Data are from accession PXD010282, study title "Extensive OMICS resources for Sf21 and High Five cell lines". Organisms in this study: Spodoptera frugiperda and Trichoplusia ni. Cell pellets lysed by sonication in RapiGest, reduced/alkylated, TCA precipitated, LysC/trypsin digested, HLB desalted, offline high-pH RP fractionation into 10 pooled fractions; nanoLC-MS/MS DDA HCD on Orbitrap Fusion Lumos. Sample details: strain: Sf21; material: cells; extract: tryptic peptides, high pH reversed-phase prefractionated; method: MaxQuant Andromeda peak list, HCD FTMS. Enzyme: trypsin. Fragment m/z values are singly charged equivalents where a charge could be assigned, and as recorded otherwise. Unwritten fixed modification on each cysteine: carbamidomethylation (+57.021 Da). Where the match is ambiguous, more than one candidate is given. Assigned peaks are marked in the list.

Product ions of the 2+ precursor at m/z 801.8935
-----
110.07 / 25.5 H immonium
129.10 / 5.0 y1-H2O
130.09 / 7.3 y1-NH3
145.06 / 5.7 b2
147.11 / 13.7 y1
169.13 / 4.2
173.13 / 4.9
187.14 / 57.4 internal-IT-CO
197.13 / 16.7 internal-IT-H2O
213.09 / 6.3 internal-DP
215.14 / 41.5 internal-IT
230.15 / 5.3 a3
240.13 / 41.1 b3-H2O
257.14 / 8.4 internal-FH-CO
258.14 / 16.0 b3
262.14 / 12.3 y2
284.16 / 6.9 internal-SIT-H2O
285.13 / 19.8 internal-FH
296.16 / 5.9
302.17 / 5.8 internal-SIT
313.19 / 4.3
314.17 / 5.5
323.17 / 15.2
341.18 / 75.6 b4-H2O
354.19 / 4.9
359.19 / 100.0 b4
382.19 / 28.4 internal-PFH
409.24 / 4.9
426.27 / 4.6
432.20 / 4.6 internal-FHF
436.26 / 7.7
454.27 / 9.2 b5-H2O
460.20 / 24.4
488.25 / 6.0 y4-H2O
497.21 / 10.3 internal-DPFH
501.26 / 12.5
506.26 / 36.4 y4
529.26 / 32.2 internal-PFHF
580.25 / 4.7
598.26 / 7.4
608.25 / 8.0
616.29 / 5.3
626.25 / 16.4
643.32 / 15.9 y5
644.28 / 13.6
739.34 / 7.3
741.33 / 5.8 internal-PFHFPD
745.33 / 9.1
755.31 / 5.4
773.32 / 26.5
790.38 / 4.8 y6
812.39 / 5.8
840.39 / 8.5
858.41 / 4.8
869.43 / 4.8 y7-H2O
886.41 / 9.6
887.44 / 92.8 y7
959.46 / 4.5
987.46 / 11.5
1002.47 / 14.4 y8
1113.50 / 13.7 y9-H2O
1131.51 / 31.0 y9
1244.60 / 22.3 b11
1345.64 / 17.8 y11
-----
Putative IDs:
1. GSITIEDPFHFPDK (very strong, 99%)
Modifications: none
Theoretical neutral mass: 1601.7726 Da
Precursor error: -0.1 ppm
Explained intensity: 77%
Cleavages seen: 12 of 13
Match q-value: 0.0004
Observed mass: 1601.772 Da
Order not fixed by the main ion series: G1-S2